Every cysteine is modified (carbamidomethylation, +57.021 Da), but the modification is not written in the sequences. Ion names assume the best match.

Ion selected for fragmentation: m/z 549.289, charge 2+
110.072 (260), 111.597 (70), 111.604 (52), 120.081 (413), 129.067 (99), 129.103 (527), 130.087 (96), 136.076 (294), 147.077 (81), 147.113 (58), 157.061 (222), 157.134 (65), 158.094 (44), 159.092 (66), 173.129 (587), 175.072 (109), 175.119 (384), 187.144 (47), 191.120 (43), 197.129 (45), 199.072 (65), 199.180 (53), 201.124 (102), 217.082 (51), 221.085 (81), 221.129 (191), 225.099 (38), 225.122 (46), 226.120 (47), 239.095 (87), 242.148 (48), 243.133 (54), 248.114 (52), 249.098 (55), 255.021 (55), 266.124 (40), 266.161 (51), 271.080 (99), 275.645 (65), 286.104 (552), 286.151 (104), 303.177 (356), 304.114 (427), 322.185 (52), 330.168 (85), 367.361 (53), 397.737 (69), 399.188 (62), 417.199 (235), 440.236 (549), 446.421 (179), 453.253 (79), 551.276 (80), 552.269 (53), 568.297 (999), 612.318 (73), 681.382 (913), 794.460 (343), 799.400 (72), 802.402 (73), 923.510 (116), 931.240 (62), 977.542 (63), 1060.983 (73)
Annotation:
y1 +R	175.12
y2 +Q	303.18
y3 +H	440.24
y4 +Q	568.30
y5 +I	681.38
y6 +L	794.46
y6 2+	397.74
y7 +E	923.51
b2 +SS	175.07
b3 +E	304.11
b4 +L	417.20
y1-NH3	158.09
y2-NH3	286.15
y4-NH3	551.28
y7-H2O 2+	453.25
b2-H2O	157.06
b3-H2O	286.10
b4-H2O	399.19
a2	147.08
internal-SE-H2O	199.07
internal-SE	217.08
internal-IQ	242.15
internal-EL	243.13
internal-QH	266.12
internal-SEL	330.17
Imm-H	110.07
ID: SSELIQHQR
Assignment confidence: near certain, 99%
Lower-ranked matches: none
Mods: none; Chemical formula: C45H76N16O16; Calculated monoisotopic mass: 1096.5625 Da; Share of listed intensity explained: 60%

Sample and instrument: The sample originates from Homo sapiens. The fragmentation method was HCD.